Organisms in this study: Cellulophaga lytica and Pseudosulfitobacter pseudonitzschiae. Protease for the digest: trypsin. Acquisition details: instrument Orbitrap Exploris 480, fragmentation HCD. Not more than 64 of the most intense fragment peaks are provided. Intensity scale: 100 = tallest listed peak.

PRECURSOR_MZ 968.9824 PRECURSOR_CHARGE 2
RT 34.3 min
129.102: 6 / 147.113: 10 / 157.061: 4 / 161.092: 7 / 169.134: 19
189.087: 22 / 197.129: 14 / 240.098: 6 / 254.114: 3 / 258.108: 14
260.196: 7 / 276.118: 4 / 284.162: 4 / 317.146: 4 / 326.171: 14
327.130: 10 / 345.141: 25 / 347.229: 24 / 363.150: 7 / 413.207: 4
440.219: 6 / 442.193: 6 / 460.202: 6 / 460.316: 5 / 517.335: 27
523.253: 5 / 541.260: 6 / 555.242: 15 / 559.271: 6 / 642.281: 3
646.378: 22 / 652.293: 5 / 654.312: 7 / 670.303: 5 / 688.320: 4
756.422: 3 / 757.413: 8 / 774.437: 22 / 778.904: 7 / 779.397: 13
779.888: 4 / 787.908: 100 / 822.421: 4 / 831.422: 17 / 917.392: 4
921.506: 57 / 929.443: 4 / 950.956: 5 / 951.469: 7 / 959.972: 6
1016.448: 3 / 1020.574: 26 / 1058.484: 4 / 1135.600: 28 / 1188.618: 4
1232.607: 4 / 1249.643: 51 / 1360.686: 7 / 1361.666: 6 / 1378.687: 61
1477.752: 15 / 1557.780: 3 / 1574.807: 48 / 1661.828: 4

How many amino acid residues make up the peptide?
18 residues.

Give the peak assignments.
147.113,y1
260.196,y2
347.229,y3
460.316,y4
517.335,y5
646.378,y6
774.437,y7
921.506,y8
1020.574,y9
1135.600,y10
1249.643,y11
1378.687,y12
1477.752,y13
1574.807,y14
787.908,y14²⁺
1661.828,y15
831.422,y15²⁺
189.087,b2
276.118,b3
363.150,b4
460.202,b5
559.271,b6
688.320,b7
917.392,b9
1016.448,b10
129.102,y1-H2O
756.422,y7-H2O
757.413,y7-NH3
1232.607,y11-NH3
1360.686,y12-H2O
1361.666,y12-NH3
1557.780,y14-NH3
778.904,y14-H2O²⁺
779.397,y14-NH3²⁺
822.421,y15-H2O²⁺
258.108,b3-H2O
345.141,b4-H2O
442.193,b5-H2O
541.260,b6-H2O
670.303,b7-H2O
161.092,a2
959.972,parent-H2O²⁺
169.134,PV-CO internal
197.129,PV internal
284.162,SPV internal
326.171,PVE internal
413.207,SPVE internal
555.242,PVEND internal
654.312,PVENDV internal

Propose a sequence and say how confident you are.
TSSSPVENDVFQEGLSLK, 0.99

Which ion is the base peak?
m/z 787.908 corresponds to y14²⁺, i.e. the last 14 residues (PVENDVFQEGLSLK), charge 2+.